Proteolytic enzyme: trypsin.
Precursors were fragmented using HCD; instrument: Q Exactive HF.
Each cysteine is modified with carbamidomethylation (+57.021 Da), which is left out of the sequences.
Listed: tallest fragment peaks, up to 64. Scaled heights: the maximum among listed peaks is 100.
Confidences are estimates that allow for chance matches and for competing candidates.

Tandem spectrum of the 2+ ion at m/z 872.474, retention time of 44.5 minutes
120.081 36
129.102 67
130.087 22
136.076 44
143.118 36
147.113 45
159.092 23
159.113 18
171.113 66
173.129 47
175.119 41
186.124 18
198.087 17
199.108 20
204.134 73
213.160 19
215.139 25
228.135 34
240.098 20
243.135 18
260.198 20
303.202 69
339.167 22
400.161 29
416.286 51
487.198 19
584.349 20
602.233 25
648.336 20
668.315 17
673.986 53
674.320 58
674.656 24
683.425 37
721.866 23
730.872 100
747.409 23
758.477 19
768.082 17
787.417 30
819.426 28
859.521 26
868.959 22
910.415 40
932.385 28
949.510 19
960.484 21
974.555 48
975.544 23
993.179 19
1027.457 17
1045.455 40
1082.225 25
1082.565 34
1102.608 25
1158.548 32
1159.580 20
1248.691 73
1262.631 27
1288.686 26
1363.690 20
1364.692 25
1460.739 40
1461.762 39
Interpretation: GILPTCQDTGTAIIVGK
Confidence: almost certain
Molecular formula: C75H130N20O25S
Theoretical neutral mass: 1742.9237 Da
Matched intensity: 41%
Bonds covered: 12 of 16
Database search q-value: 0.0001
Order taken from the database: G1-I2, G10-I13
Fragment annotation: {"y1-H2O": 129.102, "y1-NH3": 130.087, "a2": 143.118, "y1": 147.113, "b2": 171.113, "y2-H2O": 186.124, "y2": 204.134, "y3": 303.202, "y4": 416.286, "int. PTCQ": 487.198, "y14-H2O++": 721.866, "y14++": 730.872, "y8": 758.477, "y15++": 787.417, "y9": 859.521, "y10": 974.555, "y11": 1102.608, "y12": 1262.631, "y13": 1363.690, "y13 iso1": 1364.692, "y14": 1460.739}